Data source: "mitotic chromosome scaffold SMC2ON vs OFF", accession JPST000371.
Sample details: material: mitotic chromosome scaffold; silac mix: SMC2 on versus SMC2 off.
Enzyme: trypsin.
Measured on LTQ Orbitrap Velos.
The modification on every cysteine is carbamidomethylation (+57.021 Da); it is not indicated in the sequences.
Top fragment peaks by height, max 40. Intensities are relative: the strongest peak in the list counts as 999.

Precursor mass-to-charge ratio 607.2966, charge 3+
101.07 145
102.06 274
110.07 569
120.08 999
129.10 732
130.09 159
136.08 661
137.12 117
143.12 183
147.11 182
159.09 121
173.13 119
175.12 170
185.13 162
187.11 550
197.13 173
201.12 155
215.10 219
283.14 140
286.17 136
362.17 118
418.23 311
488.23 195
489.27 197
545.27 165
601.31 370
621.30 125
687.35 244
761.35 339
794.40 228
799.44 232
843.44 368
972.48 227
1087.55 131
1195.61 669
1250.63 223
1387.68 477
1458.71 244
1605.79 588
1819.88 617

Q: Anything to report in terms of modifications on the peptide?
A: No, there is none to report.

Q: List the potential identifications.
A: DVFAHYLSNFHAPSSK, 99%

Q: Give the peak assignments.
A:
Imm-H 110.07
Imm-F 120.08
y1-H2O 129.10
y1-NH3 130.09
Imm-Y 136.08
y1 147.11
int LS-CO 173.13
a2 187.11
int LS 201.12
b2 215.10
b3 362.17
y4 418.23
y5 489.27
y10 1087.55
y11 1250.63
y12 1387.68
y13 1458.71
y14 1605.79
precursor 1819.88

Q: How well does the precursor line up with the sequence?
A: Using the theoretical m/z of 607.2969, one obtains an error of -0.5 ppm.